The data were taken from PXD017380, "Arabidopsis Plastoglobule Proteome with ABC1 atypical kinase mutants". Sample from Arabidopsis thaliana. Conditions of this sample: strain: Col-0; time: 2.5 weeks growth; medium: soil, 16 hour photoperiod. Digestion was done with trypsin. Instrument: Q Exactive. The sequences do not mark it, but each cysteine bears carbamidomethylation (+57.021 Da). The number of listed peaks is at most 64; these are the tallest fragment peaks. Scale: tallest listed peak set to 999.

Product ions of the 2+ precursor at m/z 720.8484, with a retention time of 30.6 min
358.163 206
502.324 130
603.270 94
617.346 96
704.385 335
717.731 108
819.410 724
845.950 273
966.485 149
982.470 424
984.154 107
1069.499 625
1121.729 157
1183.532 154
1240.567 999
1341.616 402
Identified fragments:
502.324 → y4
617.346 → y5 +D
704.385 → y6 +S
819.410 → y7 +D
982.470 → y8 +Y
1069.499 → y9 +S
1183.532 → y10 +N
1240.567 → y11 +G
1341.616 → y12 +T
358.163 → DEL internal
What it could be:
1. VTGNSYDSDELLK: 99%
PTMs: none; Elemental formula: C61H97N15O25; Monoisotopic mass: 1439.6780 Da; Precursor mass error: +2.9 ppm; Share of listed intensity explained: 82%; Backbone bonds with an ion: 9 of 12; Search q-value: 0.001; Species: Arabidopsis thaliana; Order not fixed by the main ion series: E10-K13